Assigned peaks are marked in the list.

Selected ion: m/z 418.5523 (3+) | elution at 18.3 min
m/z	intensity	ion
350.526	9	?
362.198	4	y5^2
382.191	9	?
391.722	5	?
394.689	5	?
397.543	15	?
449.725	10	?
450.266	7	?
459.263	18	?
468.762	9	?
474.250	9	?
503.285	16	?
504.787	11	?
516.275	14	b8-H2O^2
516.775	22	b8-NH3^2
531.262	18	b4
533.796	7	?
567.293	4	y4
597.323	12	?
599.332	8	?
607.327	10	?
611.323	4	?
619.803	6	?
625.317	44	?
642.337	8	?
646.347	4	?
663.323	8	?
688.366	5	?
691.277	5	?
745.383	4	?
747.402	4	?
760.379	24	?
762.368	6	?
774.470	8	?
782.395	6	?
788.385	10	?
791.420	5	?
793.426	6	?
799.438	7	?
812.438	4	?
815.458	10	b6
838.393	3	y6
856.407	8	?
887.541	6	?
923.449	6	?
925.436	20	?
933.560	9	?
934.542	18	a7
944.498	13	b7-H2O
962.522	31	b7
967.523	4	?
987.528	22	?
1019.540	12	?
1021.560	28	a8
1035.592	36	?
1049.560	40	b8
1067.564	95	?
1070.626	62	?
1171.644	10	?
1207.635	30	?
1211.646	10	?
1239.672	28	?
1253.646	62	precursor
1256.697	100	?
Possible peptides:
- RMKDRKFSW [firm, 99%]
Chemical formula: C56H88N18O13S
Precursor error: -11.8 ppm
Backbone bonds with an ion: 6 of 8
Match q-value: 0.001
Source protein: Ubiquitin carboxyl-terminal hydrolase 20 (USP20, Q9Y2K6)
Position in protein: 326-334

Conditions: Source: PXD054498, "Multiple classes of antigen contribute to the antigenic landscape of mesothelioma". The sample material stems from Homo sapiens. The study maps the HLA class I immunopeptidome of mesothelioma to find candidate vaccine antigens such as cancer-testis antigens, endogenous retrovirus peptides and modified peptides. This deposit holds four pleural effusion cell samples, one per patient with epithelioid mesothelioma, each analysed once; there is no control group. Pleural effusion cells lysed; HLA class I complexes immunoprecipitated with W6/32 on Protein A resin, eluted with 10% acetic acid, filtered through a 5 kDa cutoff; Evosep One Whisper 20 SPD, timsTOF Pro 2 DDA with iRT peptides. Recorded for this sample: material: pleural effusion cells; clinical group: epithelioid malignant pleural mesothelioma; extract: HLA class I peptides (W6/32 immunoprecipitation). The peptides were measured without protease digestion. MS/MS acquired on Bruker Daltonics timsTOF series.